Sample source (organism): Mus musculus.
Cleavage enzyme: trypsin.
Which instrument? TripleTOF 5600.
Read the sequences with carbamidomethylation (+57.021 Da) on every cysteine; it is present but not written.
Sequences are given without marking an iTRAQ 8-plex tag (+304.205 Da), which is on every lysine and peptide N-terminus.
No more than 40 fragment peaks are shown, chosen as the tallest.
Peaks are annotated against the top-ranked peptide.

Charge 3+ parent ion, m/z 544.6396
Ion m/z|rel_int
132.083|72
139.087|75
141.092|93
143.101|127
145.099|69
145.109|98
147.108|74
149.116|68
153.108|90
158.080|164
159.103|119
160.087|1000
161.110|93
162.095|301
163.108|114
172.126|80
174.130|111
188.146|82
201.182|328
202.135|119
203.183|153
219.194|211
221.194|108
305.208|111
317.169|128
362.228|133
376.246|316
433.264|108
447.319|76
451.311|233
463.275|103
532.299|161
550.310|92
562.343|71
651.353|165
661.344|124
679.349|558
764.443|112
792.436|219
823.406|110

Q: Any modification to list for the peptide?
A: Negative.

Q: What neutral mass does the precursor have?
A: 1630.897 Da = 3 × (m/z − 1.00728).

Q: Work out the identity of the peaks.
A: y1 (451.311), b1 (376.246), b2 (463.275), b3 (550.310), b4 (679.349), b5 (792.436), y2-NH3 (562.343), b3-H2O (532.299), b4-H2O (661.344), a4 (651.353), a5 (764.443), tag ion (305.208)

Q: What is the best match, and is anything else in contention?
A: ASSELFNQK (firm)

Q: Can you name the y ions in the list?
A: y1.

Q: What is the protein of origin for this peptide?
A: Hydroxymethylglutaryl-CoA synthase, cytoplasmic (Hmgcs1, Q8JZK9), residues 322 to 330.

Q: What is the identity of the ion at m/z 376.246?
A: m/z 376.246 corresponds to b1, i.e. the first residue (A), charge 1+.